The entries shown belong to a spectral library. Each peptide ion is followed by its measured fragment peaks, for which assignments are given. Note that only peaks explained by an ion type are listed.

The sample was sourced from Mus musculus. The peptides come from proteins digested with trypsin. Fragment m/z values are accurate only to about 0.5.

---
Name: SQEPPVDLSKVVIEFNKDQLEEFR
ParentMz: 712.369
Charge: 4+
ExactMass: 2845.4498
mz_array: [120.1, 175.2, 199.1, 216.2, 322.2, 328.1, 345.2, 676.4, 693.4, 727.9, 784.6, 821.5, 833.9, 835.1, 883.7, 936.5, 937.5, 1178.6, 1203.4]
intensity_array: [39, 14, 32, 96, 24, 14, 21, 14, 14, 22, 41, 34, 22, 100, 17, 48, 24, 16, 17]
ann: ["Imm-F", "y1", "b2-NH3", "b2", "y2", "b3-NH3", "b3", "y5-NH3 or b18^3", "y5", "y11^2", "y12^2", "y6", "y13^2", "b15^2", "y14^2", "y7", "y7 13C", "y9", "y20^2"]
Match confidence: 0.99

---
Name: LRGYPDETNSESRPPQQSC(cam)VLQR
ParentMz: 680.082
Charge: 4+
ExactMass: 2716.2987
mz_array: [136.0, 175.1, 286.1, 416.3, 490.3, 491.4, 515.4, 567.5, 675.4, 702.4, 703.4, 728.6, 762.4, 793.1, 831.4, 832.5, 836.7, 890.5, 893.6, 914.5, 932.5, 944.2]
intensity_array: [17, 16, 18, 14, 43, 18, 13, 24, 17, 54, 30, 93, 24, 54, 46, 25, 100, 13, 54, 16, 13, 16]
ann: ["Imm-Y", "y1", "y2-NH3", "y3", "b4", "b4 13C", "y4", "b10^2 or b15^3", "y5 or b12^2", "b6", "b6 13C", "y12^2", "y6", "y13^2", "b7", "b7 13C", "y14^2", "y7", "y15^2", "b16^2 or b8-H2O", "b8", "y16^2"]
Match confidence: 0.99

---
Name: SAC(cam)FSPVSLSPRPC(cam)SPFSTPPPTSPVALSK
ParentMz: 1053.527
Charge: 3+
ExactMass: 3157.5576
mz_array: [120.1, 129.1, 131.1, 159.1, 234.2, 319.1, 347.2, 375.2, 418.2, 450.3, 466.2, 498.9, 535.3, 553.3, 614.4, 615.3, 650.4, 676.4, 701.4, 763.4, 802.4, 899.5, 900.5, 996.6, 997.6, 1075.5, 1093.6, 1094.7, 1303.9]
intensity_array: [34, 24, 15, 15, 30, 48, 26, 19, 33, 14, 21, 71, 19, 12, 54, 17, 16, 13, 29, 15, 15, 40, 20, 67, 26, 16, 100, 44, 13]
ann: ["Imm-F", "y1-H2O", "a2", "b2", "y2", "b3", "y3", "b7^2", "y4", "y9^2", "b4", "y10^2", "b5-H2O", "b5", "y6", "y6 13C", "b6", "y19^3", "y7", "y15^2", "y8", "y9", "y9 13C", "y10", "y10 13C", "y11-H2O", "y11", "y11 13C", "y25^2"]
Match confidence: 0.99

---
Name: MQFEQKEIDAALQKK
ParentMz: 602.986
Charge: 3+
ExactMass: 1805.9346
mz_array: [104.1, 120.0, 129.1, 147.1, 243.0, 257.2, 260.1, 275.2, 329.9, 386.3, 403.3, 443.9, 516.3, 572.4, 658.5, 659.5, 756.4, 757.5, 773.5, 774.6, 886.6, 1015.6]
intensity_array: [41, 21, 100, 22, 17, 11, 26, 17, 11, 22, 12, 11, 23, 17, 18, 10, 17, 10, 33, 33, 17, 14]
ann: ["Imm-M", "Imm-F", "y1-H2O", "y1", "b2-NH3", "y2-H2O", "b2", "y2", "y6^2", "y3-NH3", "y3", "y8^2", "y4", "y10^2", "y6", "y6 13C", "y7-NH3", "y7-NH3 13C", "y7", "y13^2", "y8", "y9"]
Match confidence: 0.99

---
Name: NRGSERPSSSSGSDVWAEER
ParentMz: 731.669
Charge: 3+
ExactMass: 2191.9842
mz_array: [136.1, 175.1, 304.2, 544.4, 612.2, 690.5, 700.3, 703.0, 726.2, 789.5, 825.7, 845.3, 867.5, 881.1, 945.6, 961.9, 1048.6]
intensity_array: [35, 50, 53, 24, 21, 39, 37, 100, 91, 45, 19, 40, 28, 25, 45, 25, 31]
ann: ["b2^2", "y1", "y2", "b5", "y11^2", "y5", "b6", "b14^2", "parent-H2O^3", "y6", "y15^2", "b16^2", "b8-NH3", "b17^2 or y16-H2O^2", "b18^2", "y18^2", "y9"]
Match confidence: 0.99